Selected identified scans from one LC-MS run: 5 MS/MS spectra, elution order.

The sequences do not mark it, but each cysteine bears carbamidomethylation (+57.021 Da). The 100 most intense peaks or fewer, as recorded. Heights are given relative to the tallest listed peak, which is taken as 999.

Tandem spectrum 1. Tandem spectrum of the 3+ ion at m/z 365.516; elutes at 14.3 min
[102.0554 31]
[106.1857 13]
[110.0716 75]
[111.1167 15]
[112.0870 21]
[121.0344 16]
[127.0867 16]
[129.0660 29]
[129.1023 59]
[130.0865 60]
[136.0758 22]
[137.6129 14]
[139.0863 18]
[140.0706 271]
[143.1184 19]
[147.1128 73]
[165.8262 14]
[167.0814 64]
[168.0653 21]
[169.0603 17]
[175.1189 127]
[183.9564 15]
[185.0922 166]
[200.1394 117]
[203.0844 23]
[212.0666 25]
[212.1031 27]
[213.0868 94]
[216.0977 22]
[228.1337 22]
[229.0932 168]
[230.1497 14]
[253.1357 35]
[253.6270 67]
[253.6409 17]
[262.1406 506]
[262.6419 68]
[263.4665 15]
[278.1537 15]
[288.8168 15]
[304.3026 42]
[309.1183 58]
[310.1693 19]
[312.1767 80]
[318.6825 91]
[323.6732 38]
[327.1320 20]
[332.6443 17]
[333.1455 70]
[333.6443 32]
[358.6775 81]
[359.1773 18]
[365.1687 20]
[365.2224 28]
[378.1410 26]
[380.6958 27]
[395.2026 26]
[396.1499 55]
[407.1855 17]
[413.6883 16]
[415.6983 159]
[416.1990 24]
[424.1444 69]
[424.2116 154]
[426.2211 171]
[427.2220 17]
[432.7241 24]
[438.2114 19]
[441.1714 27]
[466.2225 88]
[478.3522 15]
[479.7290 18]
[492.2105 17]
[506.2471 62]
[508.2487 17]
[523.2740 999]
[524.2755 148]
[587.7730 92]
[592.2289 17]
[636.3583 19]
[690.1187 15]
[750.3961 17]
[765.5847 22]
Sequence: ETNNIPNHR (99%)
Explained intensity: 59% | Backbone bonds with an ion: 7 of 8 | Protein match: Pleckstrin homology domain-containing family A member 5 (PLEKHA5, Q9HAU0) | Position in protein: 289-297 | Residues whose order the peaks leave open: E1-T2
Peak assignments: a1+ 102.06, H immonium 110.07, R-NH3 immonium 112.09, y1+ 175.12, int NI-CO 200.14, int PN 212.10, b2-H2O+ 213.09, int TN 216.10, int NI 228.13, int NN 229.09, y4-NH3++ 253.63, y4++ 262.14, y4++ iso1 262.64, y7+++ 288.82, y5-NH3++ 310.17, y2+ 312.18, y5++ 318.68, b3-H2O+ 327.13, y7-NH3++ 424.21, y3+ 426.22, y3+ iso1 427.22, y7++ 432.72, b4-H2O+ 441.17, y4-NH3+ 506.25, y4+ 523.27, y4+ iso1 524.28, y5+ 636.36, y6+ 750.40

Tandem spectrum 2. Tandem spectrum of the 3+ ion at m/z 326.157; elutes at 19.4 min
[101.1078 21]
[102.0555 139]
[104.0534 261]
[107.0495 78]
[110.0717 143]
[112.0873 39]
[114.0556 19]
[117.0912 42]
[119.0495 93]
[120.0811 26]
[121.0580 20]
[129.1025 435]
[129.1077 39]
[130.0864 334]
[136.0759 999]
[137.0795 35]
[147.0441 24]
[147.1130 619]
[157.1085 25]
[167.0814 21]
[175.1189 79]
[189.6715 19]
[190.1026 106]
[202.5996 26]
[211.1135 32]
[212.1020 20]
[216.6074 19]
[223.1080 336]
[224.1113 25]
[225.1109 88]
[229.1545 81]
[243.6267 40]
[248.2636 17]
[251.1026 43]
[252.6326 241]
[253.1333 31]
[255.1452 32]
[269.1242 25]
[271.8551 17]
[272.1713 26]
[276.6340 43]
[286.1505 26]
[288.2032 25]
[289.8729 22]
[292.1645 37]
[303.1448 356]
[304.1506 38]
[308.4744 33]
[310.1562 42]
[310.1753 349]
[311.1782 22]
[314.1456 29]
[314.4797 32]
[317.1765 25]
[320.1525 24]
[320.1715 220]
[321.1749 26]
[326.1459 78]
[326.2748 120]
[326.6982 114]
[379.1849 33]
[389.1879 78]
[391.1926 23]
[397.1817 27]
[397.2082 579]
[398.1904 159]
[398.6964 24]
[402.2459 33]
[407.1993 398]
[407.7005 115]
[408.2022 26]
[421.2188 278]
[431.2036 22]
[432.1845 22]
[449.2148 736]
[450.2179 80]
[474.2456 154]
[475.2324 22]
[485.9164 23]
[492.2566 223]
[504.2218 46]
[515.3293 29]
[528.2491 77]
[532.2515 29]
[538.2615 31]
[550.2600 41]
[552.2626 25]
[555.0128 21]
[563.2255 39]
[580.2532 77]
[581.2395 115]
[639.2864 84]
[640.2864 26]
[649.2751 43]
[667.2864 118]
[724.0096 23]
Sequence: YREMSYK (99%)
Explained intensity: 73% | Backbone bonds with an ion: 6 of 6 | Protein match: DNA polymerase iota (POLI, Q9UNA4) | Position in protein: 127-133 | Residues whose order the peaks leave open: none
Peak assignments: K immonium 101.11, E immonium 102.06, M immonium 104.05, R-NH3 immonium 112.09, y1-H2O+ 129.10, y1-NH3+ 130.09, Y immonium 136.08, Y immonium iso1 137.08, y1+ 147.11, y3-H2O++ 190.10, int SY-CO 223.11, int SY-CO iso1 224.11, b3++ 225.11, int SY 251.10, int RE 286.15, y2-H2O+ 292.16, b2-NH3+ 303.14, b2-NH3+ iso1 304.15, y2+ 310.18, y2+ iso1 311.18, p-H2O+++ 320.15, b2+ 320.17, b2+ iso1 321.17, y3+ 397.21, y6-H2O++ 398.19, y6++ 407.20, y6++ iso1 407.70, y6++ iso2 408.20, a3+ 421.22, b3-H2O+ 431.20, b3-NH3+ 432.18, b3+ 449.21, b3+ iso1 450.22, int REMS 504.22, y4+ 528.25, a4+ 552.26, b4-NH3+ 563.23, b4+ 580.25, y5-H2O+ 639.29, y5-H2O+ iso1 640.29, b5-H2O+ 649.28, b5+ 667.29

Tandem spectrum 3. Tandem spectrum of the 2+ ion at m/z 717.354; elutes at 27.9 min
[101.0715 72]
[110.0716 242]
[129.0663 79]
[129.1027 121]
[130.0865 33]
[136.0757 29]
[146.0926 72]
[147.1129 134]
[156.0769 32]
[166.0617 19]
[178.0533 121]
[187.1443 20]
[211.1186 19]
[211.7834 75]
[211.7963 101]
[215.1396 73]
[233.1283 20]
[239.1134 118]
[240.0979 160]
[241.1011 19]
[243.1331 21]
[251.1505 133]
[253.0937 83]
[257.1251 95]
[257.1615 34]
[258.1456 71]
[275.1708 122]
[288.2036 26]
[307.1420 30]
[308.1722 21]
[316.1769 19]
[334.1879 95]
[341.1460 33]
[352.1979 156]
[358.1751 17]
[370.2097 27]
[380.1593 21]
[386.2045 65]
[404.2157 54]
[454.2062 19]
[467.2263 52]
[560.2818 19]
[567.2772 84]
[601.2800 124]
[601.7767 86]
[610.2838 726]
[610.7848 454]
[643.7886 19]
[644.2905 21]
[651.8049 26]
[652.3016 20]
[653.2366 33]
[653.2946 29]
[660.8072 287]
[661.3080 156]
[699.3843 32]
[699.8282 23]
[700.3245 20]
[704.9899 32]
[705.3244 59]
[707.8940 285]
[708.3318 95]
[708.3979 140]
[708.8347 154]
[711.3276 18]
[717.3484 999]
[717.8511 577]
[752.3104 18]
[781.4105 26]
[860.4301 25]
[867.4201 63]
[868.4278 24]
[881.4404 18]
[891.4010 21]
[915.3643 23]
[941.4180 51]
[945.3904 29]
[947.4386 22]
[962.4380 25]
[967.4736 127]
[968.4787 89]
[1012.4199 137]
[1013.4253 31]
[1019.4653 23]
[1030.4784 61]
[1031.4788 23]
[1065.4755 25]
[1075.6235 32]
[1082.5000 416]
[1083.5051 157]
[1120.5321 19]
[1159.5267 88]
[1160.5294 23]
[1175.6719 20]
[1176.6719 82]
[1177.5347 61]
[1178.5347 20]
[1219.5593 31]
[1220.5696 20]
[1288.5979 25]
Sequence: ITHN[Deamidated]GETLYEQK (99%)
Explained intensity: 71% | Backbone bonds with an ion: 9 of 11 | Protein match: Zinc finger protein 121 (ZNF121, P58317) | Position in protein: 108-119 | Residues whose order the peaks leave open: G5-E6, T7-L8
Peak assignments: Q immonium 101.07, H immonium 110.07, y1-H2O+ 129.10, y1-NH3+ 130.09, Y immonium 136.08, y1+ 147.11, a2+ 187.14, int TH-CO 211.12, b2+ 215.14, int TH 239.11, int HN[Deamidated] 253.09, y2-H2O+ 257.16, y2-NH3+ 258.15, y2+ 275.17, b3-H2O+ 334.19, b3+ 352.20, y3-H2O+ 386.20, y3+ 404.22, b4+ 467.23, y4+ 567.28, y10-H2O++ 601.28, y10-H2O++ iso1 601.78, y10++ 610.28, y10++ iso1 610.78, b11++ 644.29, y11-H2O++ 651.80, y11-H2O++ iso1 652.30, b6+ 653.29, y11++ 660.81, y11++ iso1 661.31, p-NH3++ 708.83, p++ 717.35, p++ iso1 717.85, y6+ 781.41, b8+ 867.42, b8+ iso1 868.43, y8+ 967.47, y8+ iso1 968.48, b9+ 1030.48, b9+ iso1 1031.48, y9-NH3+ 1065.48, y9+ 1082.50, y9+ iso1 1083.51, b10+ 1159.53, b10+ iso1 1160.53, y10+ 1219.56, y10+ iso1 1220.57

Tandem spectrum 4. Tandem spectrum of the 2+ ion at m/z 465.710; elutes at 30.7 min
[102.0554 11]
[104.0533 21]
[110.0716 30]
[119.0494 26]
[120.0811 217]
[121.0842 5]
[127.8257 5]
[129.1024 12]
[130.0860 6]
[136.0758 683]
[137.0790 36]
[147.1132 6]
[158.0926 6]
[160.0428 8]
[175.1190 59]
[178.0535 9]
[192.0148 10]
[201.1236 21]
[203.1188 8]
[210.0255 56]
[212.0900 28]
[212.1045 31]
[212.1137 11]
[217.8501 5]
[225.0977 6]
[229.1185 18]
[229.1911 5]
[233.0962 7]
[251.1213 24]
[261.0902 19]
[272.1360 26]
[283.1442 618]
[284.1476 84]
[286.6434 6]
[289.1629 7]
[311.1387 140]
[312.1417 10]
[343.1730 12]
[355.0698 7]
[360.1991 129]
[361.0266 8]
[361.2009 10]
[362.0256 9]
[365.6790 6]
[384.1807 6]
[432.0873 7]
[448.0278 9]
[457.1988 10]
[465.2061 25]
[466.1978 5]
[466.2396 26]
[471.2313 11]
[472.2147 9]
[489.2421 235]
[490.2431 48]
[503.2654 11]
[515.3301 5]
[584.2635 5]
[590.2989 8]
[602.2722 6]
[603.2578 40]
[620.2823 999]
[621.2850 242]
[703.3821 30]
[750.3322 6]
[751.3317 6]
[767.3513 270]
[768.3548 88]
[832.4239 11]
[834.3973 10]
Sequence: YFMEANR (99%)
Explained intensity: 89% | Backbone bonds with an ion: 6 of 6 | Protein match: Serine/threonine-protein kinase Nek10 (NEK10, Q6ZWH5) | Position in protein: 815-821 | Residues whose order the peaks leave open: none
Peak assignments: E immonium 102.06, M immonium 104.05, F immonium 120.08, F immonium iso1 121.08, Y immonium 136.08, Y immonium iso1 137.08, y1-NH3+ 158.09, y1+ 175.12, int ME-CO 233.10, int ME 261.09, y2-NH3+ 272.14, a2+ 283.14, a2+ iso1 284.15, y2+ 289.16, b2+ 311.14, b2+ iso1 312.14, y3-NH3+ 343.17, y3+ 360.20, y3+ iso1 361.20, y6++ 384.18, p-NH3++ 457.20, y4-H2O+ 471.23, y4-NH3+ 472.21, y4+ 489.24, y4+ iso1 490.24, y5-H2O+ 602.27, y5-NH3+ 603.26, y5+ 620.28, y5+ iso1 621.29, y6+ 767.35, y6+ iso1 768.35

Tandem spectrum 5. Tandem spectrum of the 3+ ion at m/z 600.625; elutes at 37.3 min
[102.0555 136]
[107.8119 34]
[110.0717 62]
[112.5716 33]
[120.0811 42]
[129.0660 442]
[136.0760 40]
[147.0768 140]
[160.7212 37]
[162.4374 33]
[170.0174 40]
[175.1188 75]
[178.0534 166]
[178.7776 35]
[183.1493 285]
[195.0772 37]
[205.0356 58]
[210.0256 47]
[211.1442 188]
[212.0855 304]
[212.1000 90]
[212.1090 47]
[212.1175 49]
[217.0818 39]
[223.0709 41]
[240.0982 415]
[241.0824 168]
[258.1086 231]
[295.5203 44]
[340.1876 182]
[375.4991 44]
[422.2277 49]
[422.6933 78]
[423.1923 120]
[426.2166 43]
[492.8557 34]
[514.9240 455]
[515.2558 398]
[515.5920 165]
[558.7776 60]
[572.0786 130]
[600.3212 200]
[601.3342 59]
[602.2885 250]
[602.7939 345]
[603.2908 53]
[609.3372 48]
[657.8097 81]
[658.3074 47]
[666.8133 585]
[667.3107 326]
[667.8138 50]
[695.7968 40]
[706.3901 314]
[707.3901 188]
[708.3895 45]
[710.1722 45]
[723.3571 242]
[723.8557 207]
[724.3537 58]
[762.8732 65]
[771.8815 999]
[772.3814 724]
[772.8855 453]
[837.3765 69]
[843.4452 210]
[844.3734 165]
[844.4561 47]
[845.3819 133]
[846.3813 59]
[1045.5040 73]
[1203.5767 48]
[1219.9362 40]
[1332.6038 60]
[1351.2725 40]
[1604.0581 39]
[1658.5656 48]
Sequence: EQPLESASDHPIASYR (99%)
Explained intensity: 73% | Backbone bonds with an ion: 10 of 15 | Protein match: Pleckstrin homology domain-containing family M member 1 (PLEKHM1, Q9Y4G2) | Position in protein: 453-468 | Residues whose order the peaks leave open: E1-Q2, S8-D9, I12-Y15
Peak assignments: a1+ 102.06, H immonium 110.07, Y immonium 136.08, y1+ 175.12, int PL-CO 183.15, int PL 211.14, int ES 217.08, b2-H2O+ 240.10, b2-NH3+ 241.08, b2+ 258.11, int PLE 340.19, y7++ 422.23, y14+++ 514.92, y14+++ iso1 515.26, y14+++ iso2 515.59, y10++ 558.78, y11++ 602.29, y11++ iso1 602.79, y11++ iso2 603.29, y5+ 609.34, y12-H2O++ 657.81, y12-H2O++ iso1 658.31, y12++ 666.81, y12++ iso1 667.31, y12++ iso2 667.81, y6+ 706.39, y6+ iso1 707.39, y6+ iso2 708.39, y13++ 723.36, y13++ iso1 723.86, y13++ iso2 724.35, y14-H2O++ 762.87, y14++ 771.88, y14++ iso1 772.38, y14++ iso2 772.89, y7+ 843.45, y7+ iso1 844.46, y9+ 1045.50, y11+ 1203.58, y12+ 1332.60

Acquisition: The sample is from Homo sapiens. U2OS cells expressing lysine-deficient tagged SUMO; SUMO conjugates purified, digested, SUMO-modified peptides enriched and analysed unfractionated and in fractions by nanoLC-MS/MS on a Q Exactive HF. Sample conditions: strain: U2OS; material: cells; method: Q Exactive HF; fraction: F1. The protease here was trypsin. Acquired with HCD fragmentation.